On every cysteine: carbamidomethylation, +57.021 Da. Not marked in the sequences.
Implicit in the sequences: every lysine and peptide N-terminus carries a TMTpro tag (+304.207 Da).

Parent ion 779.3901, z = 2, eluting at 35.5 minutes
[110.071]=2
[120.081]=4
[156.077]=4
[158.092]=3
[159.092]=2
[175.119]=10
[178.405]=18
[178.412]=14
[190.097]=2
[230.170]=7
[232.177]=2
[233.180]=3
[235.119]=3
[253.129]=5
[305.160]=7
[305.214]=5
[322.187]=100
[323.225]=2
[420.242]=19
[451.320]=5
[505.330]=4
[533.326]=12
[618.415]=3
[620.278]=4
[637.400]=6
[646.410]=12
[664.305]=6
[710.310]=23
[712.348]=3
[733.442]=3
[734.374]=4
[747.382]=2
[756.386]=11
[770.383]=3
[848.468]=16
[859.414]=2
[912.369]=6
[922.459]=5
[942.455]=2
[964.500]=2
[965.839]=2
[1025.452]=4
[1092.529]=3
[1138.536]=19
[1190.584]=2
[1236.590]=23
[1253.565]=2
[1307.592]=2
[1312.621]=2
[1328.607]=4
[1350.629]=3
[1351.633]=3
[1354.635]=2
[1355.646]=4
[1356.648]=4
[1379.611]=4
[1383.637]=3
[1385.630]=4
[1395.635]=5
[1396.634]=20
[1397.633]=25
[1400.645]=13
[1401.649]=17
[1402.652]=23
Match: DIISDTS(fo)GDFR - 0.55; DIISDT(fo)SGDFR - 0.30
Peak annotations (first sequence):
y1	175.119
y2	322.187
y6	710.310
y8	912.369
y9	1025.452
y10	1138.536
b1	420.242
b2	533.326
b3	646.410
b4	733.442
b5	848.468
b9	1236.590
y1-NH3	158.092
y2-NH3	305.160
a2	505.330
a3	618.415
prec-H2O++	770.383
immonium F	120.081
cleaved tag	305.214

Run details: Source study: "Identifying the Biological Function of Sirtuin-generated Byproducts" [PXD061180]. The sample was taken from Homo sapiens. Conditions of this sample: strain: HCT116; material: cell lysate; extract: soluble fraction after 48-58 °C heat gradient; multiplexed treatments: water control, O-acetyl-ADP-ribose, ADP-ribose, nicotinamide, NAD, AMP (1 mM each). The digest was prepared with trypsin. The fragmentation method was HCD, and the measurements were made on Orbitrap Fusion Lumos.